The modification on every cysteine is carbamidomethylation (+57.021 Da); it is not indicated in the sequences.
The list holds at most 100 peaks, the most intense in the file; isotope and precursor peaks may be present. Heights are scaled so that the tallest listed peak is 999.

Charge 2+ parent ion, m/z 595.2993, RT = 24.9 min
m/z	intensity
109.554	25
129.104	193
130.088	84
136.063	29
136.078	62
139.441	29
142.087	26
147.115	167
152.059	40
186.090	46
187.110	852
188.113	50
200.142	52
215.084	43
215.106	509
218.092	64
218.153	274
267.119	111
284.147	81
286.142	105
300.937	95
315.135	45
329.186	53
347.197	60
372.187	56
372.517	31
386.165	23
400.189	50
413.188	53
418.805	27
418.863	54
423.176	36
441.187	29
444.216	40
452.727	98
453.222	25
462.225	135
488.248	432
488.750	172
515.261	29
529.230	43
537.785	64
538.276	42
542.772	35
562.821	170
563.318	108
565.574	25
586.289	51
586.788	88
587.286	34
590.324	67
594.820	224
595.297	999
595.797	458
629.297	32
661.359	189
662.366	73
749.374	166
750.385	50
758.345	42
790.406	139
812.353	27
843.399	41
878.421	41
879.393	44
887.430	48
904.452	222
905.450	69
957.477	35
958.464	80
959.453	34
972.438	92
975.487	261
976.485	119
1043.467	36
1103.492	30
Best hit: DVANEAKDQ(+0.98)AK - secure
Mods: deamidation on Q9
Chemical formula: C48H80N14O21
Precursor error: +18.3 ppm
Explained intensity: 76%
Bonds covered: 10 of 10
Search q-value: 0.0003
Precursor neutral mass: 1188.584 Da
Interpreted peaks: 129.104 (y(1)-H2O) | 130.088 (y(1)-NH3) | 147.115 (y(1)) | 186.090 (int AN) | 187.110 (a(2)) | 188.113 (a(2) iso1) | 200.142 (y(2)-H2O) | 215.106 (b(2)) | 218.153 (y(2)) | 286.142 (b(3)) | 315.135 (int ANE) | 329.186 (y(3)-H2O) | 347.197 (y(3)) | 400.189 (b(4)) | 444.216 (y(4)-H2O) | 452.727 (y(8)(2+)) | 462.225 (y(4)) | 488.248 (y(9)(2+)) | 488.750 (y(9)(2+) iso1) | 529.230 (b(5)) | 537.785 (y(10)(2+)) | 586.289 (prec-H2O(2+)) | 586.788 (prec-NH3(2+)) | 587.286 (prec-NH3(2+) iso1) | 590.324 (y(5)) | 595.297 (prec(2+)) | 595.797 (prec(2+) iso1) | 661.359 (y(6)) | 662.366 (y(6) iso1) | 790.406 (y(7)) | 843.399 (b(8)) | 887.430 (y(8)-NH3) | 904.452 (y(8)) | 905.450 (y(8) iso1) | 957.477 (y(9)-H2O) | 958.464 (y(9)-NH3) | 972.438 (b(9)) | 975.487 (y(9)) | 976.485 (y(9) iso1) | 1043.467 (b(10))

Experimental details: The sample was digested using trypsin. Tandem mass spectra were obtained on Q Exactive HF-X by means of HCD fragmentation.